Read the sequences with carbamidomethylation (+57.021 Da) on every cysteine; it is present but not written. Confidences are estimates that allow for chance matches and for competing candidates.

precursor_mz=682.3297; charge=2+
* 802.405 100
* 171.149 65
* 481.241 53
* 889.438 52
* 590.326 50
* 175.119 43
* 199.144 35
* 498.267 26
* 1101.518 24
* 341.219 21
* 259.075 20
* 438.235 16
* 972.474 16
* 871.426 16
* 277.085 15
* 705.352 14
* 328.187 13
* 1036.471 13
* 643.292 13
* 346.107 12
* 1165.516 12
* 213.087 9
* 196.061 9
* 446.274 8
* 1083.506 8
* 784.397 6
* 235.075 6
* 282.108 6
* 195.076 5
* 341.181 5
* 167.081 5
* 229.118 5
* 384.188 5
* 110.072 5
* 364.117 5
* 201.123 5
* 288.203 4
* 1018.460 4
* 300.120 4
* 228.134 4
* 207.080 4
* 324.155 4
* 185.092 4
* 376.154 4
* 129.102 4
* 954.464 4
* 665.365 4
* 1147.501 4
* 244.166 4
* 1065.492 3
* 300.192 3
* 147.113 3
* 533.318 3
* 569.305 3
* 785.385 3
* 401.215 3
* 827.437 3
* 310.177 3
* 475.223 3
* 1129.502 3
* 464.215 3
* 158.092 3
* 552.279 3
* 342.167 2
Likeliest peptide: VVEM[+15.9949]SPDGSGTLR (99%)
Modifications: oxidation on M4
Precursor error: -0.1 ppm
Matched intensity: 73%
Backbone bonds with an ion: 9 of 12
Order not fixed by the main ion series: G8-S9, G10-T11
Ion assignments:
y_1-NH3	158.092
int(SP-H2O)	167.081
a_2	171.149
y_1	175.119
int(SP)	185.092
b_2	199.144
int(VE-CO)	201.123
int(M[+15.9949]S-CO)	207.080
int(PD)	213.087
int(VE)	229.118
int(M[+15.9949]S)	235.075
int(EM[+15.9949]-H2O)	259.075
int(EM[+15.9949])	277.085
int(SPD-H2O)	282.108
y_2	288.203
int(SPD)	300.120
a_3	300.192
b_3-H2O	310.177
b_3	328.187
int(EM[+15.9949]S-H2O)	346.107
int(EM[+15.9949]S)	364.117
int(VEM[+15.9949])	376.154
y_4	446.274
b_4	475.223
y_6	590.326
y_7	705.352
y_8-H2O	784.397
y_8-NH3	785.385
y_8	802.405
y_9-H2O	871.426
y_9	889.438
y_10-CH4SO	972.474
y_10-H2O	1018.460
y_10	1036.471
y_11-CH4SO	1101.518
y_11-H2O	1147.501
y_11	1165.516

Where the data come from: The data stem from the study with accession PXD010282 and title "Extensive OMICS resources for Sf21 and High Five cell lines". Species in the dataset: Spodoptera frugiperda and Trichoplusia ni. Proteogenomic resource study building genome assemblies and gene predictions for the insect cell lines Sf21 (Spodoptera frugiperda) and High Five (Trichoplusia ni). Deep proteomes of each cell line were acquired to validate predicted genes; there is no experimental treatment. Proteins were proteolysed with trypsin. Note that fragments of known charge are reported as if singly charged.